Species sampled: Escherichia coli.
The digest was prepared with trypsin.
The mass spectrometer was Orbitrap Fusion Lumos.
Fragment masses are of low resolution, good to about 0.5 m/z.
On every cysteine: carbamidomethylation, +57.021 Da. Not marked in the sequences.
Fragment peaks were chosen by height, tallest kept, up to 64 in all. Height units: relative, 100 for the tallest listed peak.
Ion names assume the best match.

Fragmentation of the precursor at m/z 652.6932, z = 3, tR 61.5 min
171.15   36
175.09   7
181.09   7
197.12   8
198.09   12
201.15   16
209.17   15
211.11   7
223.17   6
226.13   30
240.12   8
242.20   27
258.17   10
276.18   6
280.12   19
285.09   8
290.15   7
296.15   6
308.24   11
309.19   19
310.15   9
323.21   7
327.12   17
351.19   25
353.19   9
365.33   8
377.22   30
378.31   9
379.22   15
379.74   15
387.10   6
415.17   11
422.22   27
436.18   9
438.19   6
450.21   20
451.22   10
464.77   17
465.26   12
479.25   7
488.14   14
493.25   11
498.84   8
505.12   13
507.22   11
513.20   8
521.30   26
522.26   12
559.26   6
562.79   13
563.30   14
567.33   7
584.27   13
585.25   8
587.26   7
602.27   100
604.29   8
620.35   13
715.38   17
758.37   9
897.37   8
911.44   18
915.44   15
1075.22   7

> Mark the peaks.
171.15 -> b(2), 242.20 -> b(3), 258.17 -> y(2)-H2O, 276.18 -> y(2), 377.22 -> y(3), 378.31 -> y(3) iso1, 379.22 -> b(8)²⁺, 422.22 -> a(5), 436.18 -> b(9)²⁺, 450.21 -> b(5), 464.77 -> b(10)²⁺, 493.25 -> a(6), 505.12 -> y(4), 521.30 -> b(6) or b(11)²⁺, 562.79 -> b(12)-H2O²⁺, 584.27 -> y(5)-H2O, 602.27 -> y(5), 604.29 -> b(18)³⁺, 620.35 -> b(7), 715.38 -> y(6), 911.44 -> b(10)-NH3, 915.44 -> y(8)

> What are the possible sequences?
1) VAAAHAVHNGLTVLPQTEK (very strong, 99%)

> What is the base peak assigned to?
The peak at m/z 602.27 comes from y(5), that is, the last 5 residues (PQTEK), charge 1+.

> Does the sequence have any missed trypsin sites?
No.

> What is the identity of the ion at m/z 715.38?
m/z 715.38 represents y(6), namely the last 6 residues (LPQTEK), charge 1+.

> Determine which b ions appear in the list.
b2, b3, b5, b7, b8, b9, b10 and b18.